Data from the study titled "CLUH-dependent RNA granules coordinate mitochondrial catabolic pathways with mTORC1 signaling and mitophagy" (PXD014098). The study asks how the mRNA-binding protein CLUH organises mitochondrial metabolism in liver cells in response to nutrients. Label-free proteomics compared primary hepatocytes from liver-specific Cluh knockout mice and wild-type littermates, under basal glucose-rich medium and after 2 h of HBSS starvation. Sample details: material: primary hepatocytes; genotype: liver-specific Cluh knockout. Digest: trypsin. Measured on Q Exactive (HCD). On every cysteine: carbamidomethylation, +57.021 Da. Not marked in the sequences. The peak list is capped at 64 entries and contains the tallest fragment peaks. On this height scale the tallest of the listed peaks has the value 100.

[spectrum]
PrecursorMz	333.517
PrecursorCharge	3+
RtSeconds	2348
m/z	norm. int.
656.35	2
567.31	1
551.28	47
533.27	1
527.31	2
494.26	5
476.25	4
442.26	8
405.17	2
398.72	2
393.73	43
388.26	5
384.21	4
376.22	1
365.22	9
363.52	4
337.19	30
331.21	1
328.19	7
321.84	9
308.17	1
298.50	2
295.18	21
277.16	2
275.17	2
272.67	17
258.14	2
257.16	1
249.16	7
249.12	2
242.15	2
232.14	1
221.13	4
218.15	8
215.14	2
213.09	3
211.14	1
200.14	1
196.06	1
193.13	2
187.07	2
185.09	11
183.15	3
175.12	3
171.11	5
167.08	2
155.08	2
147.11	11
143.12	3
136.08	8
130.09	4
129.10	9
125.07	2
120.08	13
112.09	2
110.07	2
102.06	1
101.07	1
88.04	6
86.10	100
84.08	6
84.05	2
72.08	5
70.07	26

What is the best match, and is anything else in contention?
DPLEGRVGR [99%]

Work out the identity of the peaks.
- 70.07: imm(P)
- 72.08: imm(V)
- 84.05: imm(E-H2O)
- 86.10: imm(L/I)
- 88.04: a1
- 102.06: imm(E)
- 112.09: imm(R-NH3)
- 175.12: y1
- 183.15: internal-PL-CO
- 185.09: a2
- 187.07: internal-EG
- 211.14: internal-PL
- 213.09: b2
- 232.14: y2
- 272.67: y5(2+)
- 295.18: y8(3+)
- 328.19: y6-H2O(2+)
- 331.21: y3
- 337.19: y6(2+)
- 393.73: y7(2+)
- 442.26: y8(2+)
- 527.31: y5-NH3
- 656.35: y6-NH3